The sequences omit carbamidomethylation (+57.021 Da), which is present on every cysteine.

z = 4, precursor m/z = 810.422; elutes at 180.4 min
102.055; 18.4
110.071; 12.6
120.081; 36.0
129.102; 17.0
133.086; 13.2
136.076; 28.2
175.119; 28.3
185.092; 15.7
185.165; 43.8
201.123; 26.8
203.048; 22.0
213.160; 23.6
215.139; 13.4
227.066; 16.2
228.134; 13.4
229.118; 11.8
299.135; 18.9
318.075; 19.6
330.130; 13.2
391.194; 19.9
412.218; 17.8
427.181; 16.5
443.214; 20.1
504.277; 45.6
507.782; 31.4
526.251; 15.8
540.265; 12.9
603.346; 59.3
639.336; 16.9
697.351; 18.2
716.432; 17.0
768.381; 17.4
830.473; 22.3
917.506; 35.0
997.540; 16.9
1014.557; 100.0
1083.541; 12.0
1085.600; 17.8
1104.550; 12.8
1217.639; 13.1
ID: IVDDLTINLCNSVKGPGDLEAPSNLVISER
Confidence: strong, 90%
Monoisotopic mass: 3237.6551 Da
Matched intensity: 69%
Cleavages seen: 11 of 29
Protein: Collagen alpha-1(XII) chain (COL12A1, Q99715)
Protein's organism: Homo sapiens
Assigned peaks: 175.119: y1 +R; 391.194: y3 +SE; 504.277: y4 +I; 603.346: y5 +V; 716.432: y6 +L; 830.473: y7 +N; 917.506: y8 +S; 1014.557: y9 +P; 507.782: y9^2; 1085.600: y10 +A; 213.160: b2 +IV; 443.214: b4 +DD; 639.336: b6-H2O; 1104.550: b21-NH3^2; 185.165: a2; 185.092: internal PS; 201.123: internal IS; 215.139: internal LT; 228.134: internal IN; 229.118: internal DL; 299.135: internal PSN; 330.130: internal VDD; 412.218: internal PSNL; 102.055: immonium E

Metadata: The sample analysed here came from Homo sapiens. Recorded for this sample: material: breast tumour tissue (FFPE) spiked with super-SILAC mix. enzyme=trypsin. Tandem mass spectra were obtained by HCD.